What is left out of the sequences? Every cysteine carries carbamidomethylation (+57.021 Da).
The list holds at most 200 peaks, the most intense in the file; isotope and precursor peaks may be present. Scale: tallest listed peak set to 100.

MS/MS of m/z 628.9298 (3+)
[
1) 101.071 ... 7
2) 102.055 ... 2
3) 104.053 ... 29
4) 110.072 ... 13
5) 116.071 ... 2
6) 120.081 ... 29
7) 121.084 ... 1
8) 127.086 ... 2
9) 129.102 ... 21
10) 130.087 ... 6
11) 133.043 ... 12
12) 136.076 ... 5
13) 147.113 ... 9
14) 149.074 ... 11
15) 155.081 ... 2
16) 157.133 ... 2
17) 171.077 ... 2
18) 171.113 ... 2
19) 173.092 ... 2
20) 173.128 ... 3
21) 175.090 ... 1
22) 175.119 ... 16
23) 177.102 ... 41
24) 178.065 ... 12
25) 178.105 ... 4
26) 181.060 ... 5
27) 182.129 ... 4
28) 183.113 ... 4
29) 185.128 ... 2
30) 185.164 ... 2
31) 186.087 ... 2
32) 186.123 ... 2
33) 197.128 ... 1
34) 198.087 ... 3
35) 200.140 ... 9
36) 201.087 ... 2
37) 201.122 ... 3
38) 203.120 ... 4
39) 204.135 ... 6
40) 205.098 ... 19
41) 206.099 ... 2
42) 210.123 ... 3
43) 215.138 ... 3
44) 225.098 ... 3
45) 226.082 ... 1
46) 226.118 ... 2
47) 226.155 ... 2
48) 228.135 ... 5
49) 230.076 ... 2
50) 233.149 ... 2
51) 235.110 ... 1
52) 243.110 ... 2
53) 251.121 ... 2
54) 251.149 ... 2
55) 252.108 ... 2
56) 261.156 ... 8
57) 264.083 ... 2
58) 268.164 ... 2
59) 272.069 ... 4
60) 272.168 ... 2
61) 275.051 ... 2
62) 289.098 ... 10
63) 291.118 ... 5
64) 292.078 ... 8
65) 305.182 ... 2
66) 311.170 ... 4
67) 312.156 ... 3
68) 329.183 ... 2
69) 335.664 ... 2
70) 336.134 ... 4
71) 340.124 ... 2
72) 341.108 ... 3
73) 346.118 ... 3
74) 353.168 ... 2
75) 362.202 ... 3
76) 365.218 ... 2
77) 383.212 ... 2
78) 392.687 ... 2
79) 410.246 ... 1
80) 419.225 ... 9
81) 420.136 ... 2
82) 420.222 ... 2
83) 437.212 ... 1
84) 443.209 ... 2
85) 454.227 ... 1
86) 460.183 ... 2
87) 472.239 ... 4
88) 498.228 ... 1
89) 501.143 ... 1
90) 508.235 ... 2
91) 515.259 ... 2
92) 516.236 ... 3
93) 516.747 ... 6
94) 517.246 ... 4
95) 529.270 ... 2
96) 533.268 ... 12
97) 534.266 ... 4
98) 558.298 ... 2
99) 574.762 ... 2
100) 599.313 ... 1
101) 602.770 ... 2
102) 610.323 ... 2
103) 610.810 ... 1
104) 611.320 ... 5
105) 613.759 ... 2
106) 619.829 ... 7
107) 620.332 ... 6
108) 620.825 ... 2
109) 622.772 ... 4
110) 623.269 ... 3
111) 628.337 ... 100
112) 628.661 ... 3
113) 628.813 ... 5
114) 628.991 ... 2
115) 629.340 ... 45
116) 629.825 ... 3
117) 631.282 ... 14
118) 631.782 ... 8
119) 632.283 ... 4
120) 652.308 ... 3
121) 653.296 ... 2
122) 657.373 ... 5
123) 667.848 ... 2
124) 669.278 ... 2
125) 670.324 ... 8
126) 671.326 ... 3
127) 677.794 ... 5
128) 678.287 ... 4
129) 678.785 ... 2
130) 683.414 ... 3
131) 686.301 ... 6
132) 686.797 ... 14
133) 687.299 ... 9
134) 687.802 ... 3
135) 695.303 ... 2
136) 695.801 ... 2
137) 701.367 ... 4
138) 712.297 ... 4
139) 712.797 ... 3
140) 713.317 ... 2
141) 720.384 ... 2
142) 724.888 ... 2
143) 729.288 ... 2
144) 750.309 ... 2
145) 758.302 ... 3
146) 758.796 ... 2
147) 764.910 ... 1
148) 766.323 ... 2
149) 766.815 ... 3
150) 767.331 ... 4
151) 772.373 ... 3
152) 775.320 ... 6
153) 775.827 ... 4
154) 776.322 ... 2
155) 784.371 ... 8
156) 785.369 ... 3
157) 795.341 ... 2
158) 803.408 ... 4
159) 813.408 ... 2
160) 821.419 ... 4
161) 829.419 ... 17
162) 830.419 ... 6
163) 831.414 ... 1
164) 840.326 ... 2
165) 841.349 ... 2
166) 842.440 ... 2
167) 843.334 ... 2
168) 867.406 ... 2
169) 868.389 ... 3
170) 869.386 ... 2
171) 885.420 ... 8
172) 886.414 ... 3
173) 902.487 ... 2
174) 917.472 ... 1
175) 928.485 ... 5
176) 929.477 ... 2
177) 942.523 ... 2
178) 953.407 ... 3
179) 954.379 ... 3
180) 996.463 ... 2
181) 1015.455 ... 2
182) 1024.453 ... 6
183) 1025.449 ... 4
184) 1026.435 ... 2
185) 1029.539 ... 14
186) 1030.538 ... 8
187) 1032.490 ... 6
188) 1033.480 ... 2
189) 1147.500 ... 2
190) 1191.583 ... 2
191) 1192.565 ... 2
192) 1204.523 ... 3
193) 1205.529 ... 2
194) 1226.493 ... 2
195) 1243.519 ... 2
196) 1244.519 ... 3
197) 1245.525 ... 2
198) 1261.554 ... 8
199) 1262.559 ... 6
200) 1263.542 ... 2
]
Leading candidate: GFMCQGGDFTNHNGTGGK
Certainty: 0.99
Modifications: only the fixed ones; Theoretical neutral mass: 1883.7679 Da; Mass error: -0.2 ppm; Cleavages seen: 16 of 17; Observed mass: 1883.768 Da; Stretches of unproven order: G1-F2
Annotated peaks:
147.113 y(1)
204.135 y(2)
261.156 y(3)
362.202 y(4)
419.225 y(5)
533.268 y(6)
670.324 y(7)
335.664 y(7) 2+
784.371 y(8)
392.687 y(8) 2+
885.420 y(9)
443.209 y(9) 2+
1032.490 y(10)
516.747 y(10) 2+
1147.500 y(11)
1204.523 y(12)
602.770 y(12) 2+
1261.554 y(13)
631.282 y(13) 2+
695.303 y(14) 2+
775.320 y(15) 2+
205.098 b(2)
336.134 b(3)
129.102 y(1)-H2O
130.087 y(1)-NH3
186.123 y(2)-H2O
173.092 y(4)-NH3 2+
515.259 y(6)-H2O
516.236 y(6)-NH3
652.308 y(7)-H2O
653.296 y(7)-NH3
767.331 y(8)-NH3
867.406 y(9)-H2O
868.389 y(9)-NH3
1015.455 y(10)-NH3
508.235 y(10)-NH3 2+
1244.519 y(13)-NH3
622.772 y(13)-NH3 2+
686.301 y(14)-H2O 2+
686.797 y(14)-NH3 2+
766.323 y(15)-H2O 2+
766.815 y(15)-NH3 2+
177.102 a(2)
186.087 int. QG
230.076 int. GGD
243.110 int. QGG
252.108 int. NH
264.083 int. MC-CO
289.098 int. CQ
292.078 int. MC
346.118 int. CQG
420.136 int. MCQ
101.071 imm Q
104.053 imm M
110.072 imm H
120.081 imm F
133.043 imm C(cam)
121.084 imm F isotope
178.105 a(2) isotope
206.099 b(2) isotope
517.246 y(10) 2+ isotope
623.269 y(13)-NH3 2+ isotope
631.782 y(13) 2+ isotope
632.283 y(13) 2+ 2nd isotope
671.326 y(7) isotope
687.299 y(14)-NH3 2+ isotope
687.802 y(14)-NH3 2+ 2nd isotope
695.801 y(14) 2+ isotope
775.827 y(15) 2+ isotope
776.322 y(15) 2+ 2nd isotope
785.369 y(8) isotope
869.386 y(9)-NH3 isotope
1205.529 y(12) isotope
1245.525 y(13)-NH3 isotope
1262.559 y(13) isotope

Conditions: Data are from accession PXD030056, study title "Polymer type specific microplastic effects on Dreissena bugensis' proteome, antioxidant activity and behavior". Organism of origin: Dreissena rostriformis bugensis. Sample details: material: digestive gland. The peptides come from proteins digested with trypsin. Instrument | Q Exactive HF-X.